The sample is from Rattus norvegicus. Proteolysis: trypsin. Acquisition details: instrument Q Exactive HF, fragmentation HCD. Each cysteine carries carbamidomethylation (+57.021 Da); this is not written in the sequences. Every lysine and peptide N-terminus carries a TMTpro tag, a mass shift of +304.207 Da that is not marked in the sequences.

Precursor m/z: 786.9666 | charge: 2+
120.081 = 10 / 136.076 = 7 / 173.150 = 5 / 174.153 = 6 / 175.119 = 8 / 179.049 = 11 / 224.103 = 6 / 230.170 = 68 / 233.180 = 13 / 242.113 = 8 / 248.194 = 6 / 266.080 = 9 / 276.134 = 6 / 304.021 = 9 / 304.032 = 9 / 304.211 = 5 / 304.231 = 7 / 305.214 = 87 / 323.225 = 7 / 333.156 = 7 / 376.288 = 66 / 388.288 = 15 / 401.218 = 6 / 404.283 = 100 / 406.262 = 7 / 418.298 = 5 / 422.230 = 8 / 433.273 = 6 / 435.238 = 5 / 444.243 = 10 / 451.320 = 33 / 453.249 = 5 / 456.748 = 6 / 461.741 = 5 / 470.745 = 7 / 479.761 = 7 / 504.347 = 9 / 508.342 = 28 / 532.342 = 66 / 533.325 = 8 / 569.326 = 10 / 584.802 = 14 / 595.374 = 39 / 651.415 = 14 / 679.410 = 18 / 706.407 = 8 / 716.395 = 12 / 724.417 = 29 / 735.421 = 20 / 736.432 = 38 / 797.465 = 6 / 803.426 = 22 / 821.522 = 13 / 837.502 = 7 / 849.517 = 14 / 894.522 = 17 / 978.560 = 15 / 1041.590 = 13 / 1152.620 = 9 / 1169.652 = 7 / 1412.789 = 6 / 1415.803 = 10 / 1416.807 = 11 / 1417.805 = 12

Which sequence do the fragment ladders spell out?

Precursor neutral mass is 1571.919 Da (m/z 786.9666, charge state 2+).

From the C-terminus, the y series, with water plus one proton (19.018) as its origin:
y1 451.320: +432.302 = K(+304.21)
y2 508.342: +57.022 = G
y3 595.374: +87.032 = S
y4 724.417: +129.043 = E
y5 837.502: +113.085 = L/I
y6 894.522: +57.020 = G
y7 1041.590: +147.068 = F
y8 1169.652: +128.062 = Q
Mass difference, last y ion to MH+: 403.27 = V with the terminal +304.21

b ladder (N-terminus first), start = proton (1.007):
b1 404.283: +403.276 = V with the terminal +304.21
b2 532.342: +128.059 = Q
b3 679.410: +147.068 = F
b4 736.432: +57.022 = G
b5 849.517: +113.085 = L/I
b6 978.560: +129.043 = E
Taking water and the last b ion from MH+ leaves 576.36 = a gap that this step does not resolve

Sequence matched: VQFGIESGK (theoretical mass 1571.917 Da). The ladders do not distinguish L from I.

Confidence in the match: 0.99
Assigned peaks: immonium F at 120.081; internal QF at 276.134; cleaved tag at 305.214; internal QFG at 333.156; a1 at 376.288; b1 at 404.283; y1 at 451.320; a2 at 504.347; y2 at 508.342; b2 at 532.342; y3 at 595.374; a3 at 651.415; b3 at 679.410; y4-H2O at 706.407; y4 at 724.417; b4 at 736.432; a5 at 821.522; y5 at 837.502; b5 at 849.517; y6 at 894.522; b6 at 978.560; y7 at 1041.590; y8-NH3 at 1152.620; y8 at 1169.652